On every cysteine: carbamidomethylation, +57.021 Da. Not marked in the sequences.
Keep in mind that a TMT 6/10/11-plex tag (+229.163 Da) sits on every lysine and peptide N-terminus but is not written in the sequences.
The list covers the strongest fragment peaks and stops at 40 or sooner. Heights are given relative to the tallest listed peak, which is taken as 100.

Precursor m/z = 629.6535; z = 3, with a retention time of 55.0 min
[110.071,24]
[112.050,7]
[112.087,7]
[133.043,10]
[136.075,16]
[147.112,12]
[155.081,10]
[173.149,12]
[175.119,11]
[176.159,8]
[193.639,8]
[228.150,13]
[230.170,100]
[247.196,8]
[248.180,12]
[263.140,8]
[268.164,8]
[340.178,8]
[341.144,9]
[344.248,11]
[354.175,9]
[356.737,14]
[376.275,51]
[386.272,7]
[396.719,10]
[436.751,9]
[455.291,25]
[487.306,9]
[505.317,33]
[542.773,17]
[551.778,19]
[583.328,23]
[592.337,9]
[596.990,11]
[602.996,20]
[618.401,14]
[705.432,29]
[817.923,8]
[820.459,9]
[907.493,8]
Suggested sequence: RS[+79.9663]PGLCSDSLEK - almost certain
Mods: phosphorylation on S2
Matched intensity: 58%
Bonds covered: 8 of 11
Organism: Homo sapiens
Stretches of unproven order: S2-G4, L5-C6
Annotated peaks: {"y1 +K": 376.275, "y2 +E": 505.317, "y3 +L": 618.401, "y4 +S": 705.432, "y5 +D": 820.459, "y6 +S": 907.493, "b1 +R": 386.272, "b1(2+)": 193.639, "b4(2+) +S[+79.9663]PG": 354.175, "y2-18": 487.306, "b2-98": 455.291, "b2-98(2+)": 228.150, "b8-98(2+)": 542.773, "parent-98(3+)": 596.990, "int. PGL": 268.164, "imm. R-17": 112.087, "imm. C(cam)": 133.043, "cleaved tag": 230.170}

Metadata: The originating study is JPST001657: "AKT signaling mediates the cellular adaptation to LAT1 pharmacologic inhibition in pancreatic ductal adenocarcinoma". Origin (species): Homo sapiens. Digestion: trypsin. Instrument for these spectra: Q Exactive.